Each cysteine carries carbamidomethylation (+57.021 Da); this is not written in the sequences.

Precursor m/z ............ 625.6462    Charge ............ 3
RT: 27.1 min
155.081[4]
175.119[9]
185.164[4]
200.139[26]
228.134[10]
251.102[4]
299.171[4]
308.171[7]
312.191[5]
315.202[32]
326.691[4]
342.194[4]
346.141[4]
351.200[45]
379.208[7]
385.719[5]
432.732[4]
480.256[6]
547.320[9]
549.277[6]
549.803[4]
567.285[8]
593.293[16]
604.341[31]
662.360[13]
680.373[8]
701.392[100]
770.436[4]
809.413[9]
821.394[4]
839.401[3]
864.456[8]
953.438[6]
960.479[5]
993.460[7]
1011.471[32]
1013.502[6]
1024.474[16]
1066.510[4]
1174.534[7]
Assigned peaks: internal PG = 155.081, y1 = 175.119, b3 = 308.171, y7-H2O++ = 342.194, y7++ = 351.200, b4 = 379.208, y8++ = 432.732, b5 = 480.256, y5 = 547.320, b6-H2O = 549.277, b6 = 567.285, y6 = 604.341, b7-H2O = 662.360, b7 = 680.373, y7 = 701.392, b8 = 809.413, y8 = 864.456, b10-H2O = 993.460, b10 = 1011.471, y10 = 1066.510, b11 = 1174.534
Putative peptide: GLHATSIESDYPGSTLAR
Assignment confidence: 99%
PTMs: none | Formula: C80H127N23O29 | Calculated monoisotopic mass: 1873.9170 Da | Mass error: -0.1 ppm | Residues the ladder does not order: G1-H3, S9-D10, S14-A17

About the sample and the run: Material from Nicotiana benthamiana was analysed. Sample details: material: leaf; treatment: AZD-8055 (TOR inhibitor); dose: 10 µM. Enzyme: trypsin. Mass spectrometer Q Exactive, fragmentation HCD.